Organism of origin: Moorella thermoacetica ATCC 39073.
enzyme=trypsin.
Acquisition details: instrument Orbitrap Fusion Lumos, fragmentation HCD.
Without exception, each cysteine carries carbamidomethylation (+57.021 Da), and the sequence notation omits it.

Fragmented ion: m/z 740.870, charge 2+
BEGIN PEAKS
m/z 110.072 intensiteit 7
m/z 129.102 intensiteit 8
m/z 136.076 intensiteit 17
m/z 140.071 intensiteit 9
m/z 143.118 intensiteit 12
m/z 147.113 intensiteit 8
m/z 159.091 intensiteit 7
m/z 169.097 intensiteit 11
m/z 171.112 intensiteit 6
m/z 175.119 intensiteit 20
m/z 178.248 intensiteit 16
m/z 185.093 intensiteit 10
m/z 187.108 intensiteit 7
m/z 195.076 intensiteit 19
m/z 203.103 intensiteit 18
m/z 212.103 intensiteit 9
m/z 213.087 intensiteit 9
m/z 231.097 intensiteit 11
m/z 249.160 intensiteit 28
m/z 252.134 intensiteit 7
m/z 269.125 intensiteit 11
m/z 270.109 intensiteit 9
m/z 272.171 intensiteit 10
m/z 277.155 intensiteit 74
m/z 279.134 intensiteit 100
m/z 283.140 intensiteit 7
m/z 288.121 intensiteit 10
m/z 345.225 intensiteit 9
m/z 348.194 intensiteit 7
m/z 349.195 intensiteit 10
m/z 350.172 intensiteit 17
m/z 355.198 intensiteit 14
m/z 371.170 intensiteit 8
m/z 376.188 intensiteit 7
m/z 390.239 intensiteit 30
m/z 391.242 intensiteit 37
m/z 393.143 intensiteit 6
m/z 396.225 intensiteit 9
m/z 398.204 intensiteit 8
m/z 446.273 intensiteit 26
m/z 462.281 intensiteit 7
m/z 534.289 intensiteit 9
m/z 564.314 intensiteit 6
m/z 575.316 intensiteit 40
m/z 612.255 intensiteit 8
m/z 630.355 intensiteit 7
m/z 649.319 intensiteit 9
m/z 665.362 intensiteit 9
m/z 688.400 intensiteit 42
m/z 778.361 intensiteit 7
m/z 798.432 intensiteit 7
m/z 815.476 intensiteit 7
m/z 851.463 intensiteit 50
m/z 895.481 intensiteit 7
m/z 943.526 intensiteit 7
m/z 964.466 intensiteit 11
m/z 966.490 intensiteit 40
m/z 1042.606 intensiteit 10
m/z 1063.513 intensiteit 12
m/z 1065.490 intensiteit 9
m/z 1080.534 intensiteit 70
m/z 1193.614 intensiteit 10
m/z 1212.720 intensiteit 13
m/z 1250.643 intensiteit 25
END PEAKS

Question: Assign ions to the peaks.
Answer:
immonium Y	136.076
y1	175.119
a2	203.103
b2-18	213.087
b2	231.097
b3-18	270.109
b3	288.121
y3	345.225
internal NDY	393.143
y4	446.273
y5	575.316
y6	688.400
y7	851.463
y8	966.490
y9-17	1063.513
y9	1080.534
y10	1193.614
y11	1250.643

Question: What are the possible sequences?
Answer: ETGLNDYIETGIR
Confidence: 99%

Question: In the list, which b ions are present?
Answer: b2 and b3.

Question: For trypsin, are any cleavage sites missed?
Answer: The peptide contains none.

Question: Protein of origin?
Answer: Diadenylate cyclase (dacA, Q2RGA4), residues 146 to 158 (not unique: other genes encoding it, 1).

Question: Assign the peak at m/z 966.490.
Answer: It is y8 at m/z 966.490: the last 8 residues (DYIETGIR), charge 1+.